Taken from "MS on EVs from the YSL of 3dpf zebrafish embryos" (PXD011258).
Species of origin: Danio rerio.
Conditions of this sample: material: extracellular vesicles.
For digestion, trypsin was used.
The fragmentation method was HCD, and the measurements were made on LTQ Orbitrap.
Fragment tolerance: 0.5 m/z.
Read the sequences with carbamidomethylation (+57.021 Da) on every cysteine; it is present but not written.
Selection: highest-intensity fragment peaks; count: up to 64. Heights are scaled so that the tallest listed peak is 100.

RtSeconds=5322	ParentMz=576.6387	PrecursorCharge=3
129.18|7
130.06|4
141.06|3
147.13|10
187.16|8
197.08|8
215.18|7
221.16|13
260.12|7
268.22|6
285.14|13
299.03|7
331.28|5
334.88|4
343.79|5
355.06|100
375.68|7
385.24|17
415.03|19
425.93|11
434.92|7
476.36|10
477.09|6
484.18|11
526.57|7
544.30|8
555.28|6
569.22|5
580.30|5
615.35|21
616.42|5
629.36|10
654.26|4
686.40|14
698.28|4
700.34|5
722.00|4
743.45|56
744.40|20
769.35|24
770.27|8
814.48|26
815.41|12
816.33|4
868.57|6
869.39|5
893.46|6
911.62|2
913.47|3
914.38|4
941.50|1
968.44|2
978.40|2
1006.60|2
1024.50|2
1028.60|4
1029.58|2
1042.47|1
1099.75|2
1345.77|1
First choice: ITAPDMAS[Formyl]VAGAANVAIK
ID confidence: 85%
Close rivals: another sequence or form - 15%
Mods: formylation on S8
Elemental formula: C74H126N20O25S
Theoretical neutral mass: 1726.8924 Da
Explained intensity: 45%
Cleavages seen: 14 of 17
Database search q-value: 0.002
Observed mass: 1726.894 Da
Interpreted peaks: 129.18 (y1-H2O) | 147.13 (y1) | 187.16 (a2) | 197.08 (b2-H2O) | 215.18 (b2) | 260.12 (y2) | 268.22 (b3-H2O) | 331.28 (y3) | 343.79 (y7++) | 484.18 (b10-H2O++) | 544.30 (y5) | 615.35 (y6) | 616.42 (y6 13C) | 629.36 (b6) | 686.40 (y7) | 700.34 (b7) | 722.00 (y15++) | 743.45 (y8) | 744.40 (y8 13C) | 814.48 (y9) | 913.47 (y10) | 914.38 (b9) | 1024.50 (b11-H2O) | 1028.60 (y11) | 1029.58 (y11 13C) | 1042.47 (b11) | 1099.75 (y12) | 1345.77 (y14)